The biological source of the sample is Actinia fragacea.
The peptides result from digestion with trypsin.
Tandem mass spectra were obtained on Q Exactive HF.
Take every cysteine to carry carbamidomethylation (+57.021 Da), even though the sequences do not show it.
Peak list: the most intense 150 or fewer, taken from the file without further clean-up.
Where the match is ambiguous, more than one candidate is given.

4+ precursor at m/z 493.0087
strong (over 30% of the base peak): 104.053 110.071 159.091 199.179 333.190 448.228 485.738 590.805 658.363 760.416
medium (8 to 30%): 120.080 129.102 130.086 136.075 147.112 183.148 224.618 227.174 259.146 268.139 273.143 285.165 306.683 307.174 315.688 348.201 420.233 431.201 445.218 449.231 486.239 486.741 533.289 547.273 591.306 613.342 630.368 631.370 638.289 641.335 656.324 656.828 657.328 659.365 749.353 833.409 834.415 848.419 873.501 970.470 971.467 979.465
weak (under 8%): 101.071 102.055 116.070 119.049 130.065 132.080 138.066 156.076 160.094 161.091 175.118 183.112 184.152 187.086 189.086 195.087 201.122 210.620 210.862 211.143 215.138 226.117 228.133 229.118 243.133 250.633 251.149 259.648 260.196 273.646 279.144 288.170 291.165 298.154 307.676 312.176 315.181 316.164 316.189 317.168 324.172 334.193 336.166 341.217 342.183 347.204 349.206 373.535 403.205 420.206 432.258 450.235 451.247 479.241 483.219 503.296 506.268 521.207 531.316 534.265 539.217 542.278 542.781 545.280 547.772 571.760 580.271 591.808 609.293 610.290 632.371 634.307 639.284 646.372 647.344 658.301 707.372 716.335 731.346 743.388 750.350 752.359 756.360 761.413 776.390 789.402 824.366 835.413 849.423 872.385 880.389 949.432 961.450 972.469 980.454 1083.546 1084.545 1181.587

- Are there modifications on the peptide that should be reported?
  The answer is no.

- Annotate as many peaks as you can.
  147.11 (y1+ +K) | 333.19 (y2+ +W) | 432.26 (y3+ +V) | 503.30 (y4+ +A) | 647.34 (y6+ +GS) | 776.39 (y7+ +E) | 833.41 (y8+ +G) | 970.47 (y9+ +H) | 485.74 (y9++) | 1083.55 (y10+ +I) | 542.28 (y10++) | 590.81 (y11++ +P) | 656.32 (y12++ +M) | 285.17 (b2+ +QR) | 448.23 (b3+ +Y) | 224.62 (b3++) | 545.28 (b4+ +P) | 273.14 (b4++) | 658.36 (b5+ +I) | 789.40 (b6+ +M) | 129.10 (y1-H2O+) | 130.09 (y1-NH3+) | 315.18 (y2-H2O+) | 316.16 (y2-NH3+) | 268.14 (b2-NH3+) | 431.20 (b3-NH3+) | 641.34 (b5-NH3+) | 101.07 (a1+) | 420.23 (a3+) | 630.37 (a5+) | 761.41 (a6+) | 183.15 (int. PI-CO) | 195.09 (int. HG) | 211.14 (int. PI) | 251.15 (int. IH) | 342.18 (int. PIM) | 348.20 (int. PIH) | 479.24 (int. MPIH) | 534.27 (int. PIHGE) | 102.06 (imm. E) | 104.05 (imm. M) | 110.07 (imm. H) | 136.08 (imm. Y) | 159.09 (imm. W) | 160.09 (imm. W iso1) | 184.15 (int. PI-CO iso1) | 273.65 (b4++ iso1) | 317.17 (y2-NH3+ iso1) | 334.19 (y2+ iso1) | 349.21 (int. PIH iso1) | 449.23 (b3+ iso1) | 450.24 (b3+ iso2) | 486.24 (y9++ iso1) | 486.74 (y9++ iso2) | 542.78 (y10++ iso1) | 591.31 (y11++ iso1) | 591.81 (y11++ iso2) | 631.37 (a5+ iso1) | 632.37 (a5+ iso2) | 656.83 (y12++ iso1) | 657.33 (y12++ iso2) | 659.37 (b5+ iso1) | 834.42 (y8+ iso1) | 835.41 (y8+ iso2) | 971.47 (y9+ iso1) | 972.47 (y9+ iso2) | 1084.55 (y10+ iso1)

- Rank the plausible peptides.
  QRYPIMPIHGEGSAVWK
Posterior probability: 0.99